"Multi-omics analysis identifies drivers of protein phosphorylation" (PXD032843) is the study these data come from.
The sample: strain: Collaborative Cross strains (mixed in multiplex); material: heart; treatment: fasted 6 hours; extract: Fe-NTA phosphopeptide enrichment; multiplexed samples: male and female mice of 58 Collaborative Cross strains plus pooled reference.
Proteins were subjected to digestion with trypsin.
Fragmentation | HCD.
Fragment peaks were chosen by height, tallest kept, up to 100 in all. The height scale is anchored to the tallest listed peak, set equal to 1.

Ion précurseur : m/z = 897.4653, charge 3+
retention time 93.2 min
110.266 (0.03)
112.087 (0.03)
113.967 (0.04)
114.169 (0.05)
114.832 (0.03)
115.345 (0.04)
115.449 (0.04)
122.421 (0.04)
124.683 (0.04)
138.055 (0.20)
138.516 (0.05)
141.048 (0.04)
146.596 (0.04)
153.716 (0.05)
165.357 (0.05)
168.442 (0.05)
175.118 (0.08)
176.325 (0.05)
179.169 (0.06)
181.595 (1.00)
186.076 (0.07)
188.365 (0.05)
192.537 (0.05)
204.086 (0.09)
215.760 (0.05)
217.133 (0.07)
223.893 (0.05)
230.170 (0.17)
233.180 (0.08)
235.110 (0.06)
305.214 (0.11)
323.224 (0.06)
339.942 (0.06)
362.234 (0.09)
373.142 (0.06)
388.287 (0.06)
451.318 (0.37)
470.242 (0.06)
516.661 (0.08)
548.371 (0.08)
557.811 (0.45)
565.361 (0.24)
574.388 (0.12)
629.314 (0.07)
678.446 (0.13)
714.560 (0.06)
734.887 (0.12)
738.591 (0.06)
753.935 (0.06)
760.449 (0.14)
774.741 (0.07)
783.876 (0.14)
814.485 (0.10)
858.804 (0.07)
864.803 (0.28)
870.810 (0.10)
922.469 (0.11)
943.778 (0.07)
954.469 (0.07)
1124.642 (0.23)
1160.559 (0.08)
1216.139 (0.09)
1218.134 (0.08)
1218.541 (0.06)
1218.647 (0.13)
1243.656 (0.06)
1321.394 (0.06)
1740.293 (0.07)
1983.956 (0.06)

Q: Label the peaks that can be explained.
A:
- 451.318: y1 +K(+304.21)
- 565.361: y2 +N
- 678.446: y3 +L
- 1124.642: y7
- 362.234: b1 +(+304.21)-G
- 574.388: b3 +VL
- 760.449: b5 +AD
- 783.876: b11(2+)
- 557.811: b8-98(2+)
- 734.887: b11-98(2+)
- 922.469: b14-98(2+)
- 864.803: precursor-98(3+)
- 112.087: imm R-17
- 305.214: whole tag

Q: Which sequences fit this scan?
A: (+304.21)-GVLADRES(+79.97)PEQPFMALNK(+304.21), 99%

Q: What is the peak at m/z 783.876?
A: The peak at m/z 783.876 is assigned to b11(2+), which represents the first 11 residues (GVLADRESPEQ), charge 2+.

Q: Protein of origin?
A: Caspase recruitment domain-containing protein 9 (Card9, A2AIV8), residues 454 to 471.